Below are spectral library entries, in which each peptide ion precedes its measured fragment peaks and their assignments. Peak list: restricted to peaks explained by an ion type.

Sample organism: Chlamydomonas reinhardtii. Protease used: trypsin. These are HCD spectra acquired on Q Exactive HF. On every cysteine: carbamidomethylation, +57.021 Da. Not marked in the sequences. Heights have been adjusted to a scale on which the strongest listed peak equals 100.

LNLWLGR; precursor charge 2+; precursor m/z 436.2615
112.087 : 3.99 (immonium R-NH3)
158.093 : 14.61 (y1-NH3)
159.092 : 78.45 (immonium W)
175.119 : 40.42 (y1)
200.140 : 24.46 (a2)
211.108 : 32.88 (b2-NH3)
215.114 : 11.37 (y2-NH3)
228.134 : 100.00 (b2)
232.140 : 33.71 (y2)
257.642 : 4.24 (y4-NH3++)
272.176 : 20.09 (internal LW-CO)
300.171 : 23.71 (internal LW)
328.198 : 15.32 (y3-NH3)
341.219 : 5.35 (b3)
345.224 : 84.48 (y3)
414.213 : 6.52 (internal NLW)
514.278 : 7.11 (y4-NH3)
531.304 : 88.36 (y4)
644.387 : 79.37 (y5)
741.400 : 13.62 (y6-NH3)
758.431 : 46.15 (y6)
Reliability: 99%

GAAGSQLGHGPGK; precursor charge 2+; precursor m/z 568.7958
101.071 : 40.67 (a2)
110.072 : 14.93 (immonium H)
127.087 : 6.77 (internal GP-CO)
129.066 : 51.27 (b2)
129.102 : 100.00 (y1-H2O)
130.087 : 9.15 (y1-NH3)
145.061 : 10.64 (internal GS)
147.112 : 14.71 (y1)
155.082 : 28.86 (internal GP)
198.087 : 10.99 (internal SQ-H2O)
200.103 : 19.02 (b3)
204.135 : 7.35 (y2)
216.098 : 13.34 (internal SQ)
229.130 : 6.95 (a4)
257.125 : 8.67 (b4)
273.120 : 7.58 (internal GSQ)
301.187 : 24.71 (y3)
326.145 : 7.57 (b5-H2O)
333.188 : 12.05 (y7++)
340.196 : 7.79 (y4-H2O)
344.157 : 7.50 (b5)
358.208 : 51.86 (y4)
388.705 : 8.46 (y8-NH3++)
460.240 : 8.33 (y10-H2O++)
469.249 : 16.02 (y10++)
495.270 : 15.26 (y5)
495.761 : 6.84 (y11-H2O++)
504.767 : 19.37 (y11++)
552.291 : 39.48 (y6)
665.373 : 28.83 (y7)
776.401 : 8.73 (y8-NH3)
793.424 : 10.20 (y8)
880.462 : 15.43 (y9)
937.488 : 28.69 (y10)
Reliability: 99%

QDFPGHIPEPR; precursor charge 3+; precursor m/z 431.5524
101.071 : 6.07 (a1)
102.056 : 6.01 (immonium E)
110.072 : 66.09 (immonium H)
120.081 : 100.00 (immonium F)
158.092 : 6.45 (y1-NH3)
175.119 : 37.17 (y1)
244.093 : 7.59 (b2)
249.636 : 10.40 (y4++)
255.145 : 14.90 (y2-NH3)
272.171 : 86.55 (y2)
292.140 : 32.79 (internal PGH)
332.645 : 16.91 (b6-H2O++)
405.224 : 9.03 (internal PGHI)
451.744 : 9.31 (y8++)
498.267 : 86.51 (y4)
527.224 : 12.35 (b5-H2O)
611.350 : 10.81 (y5)
748.409 : 22.11 (y6)
Reliability: 99%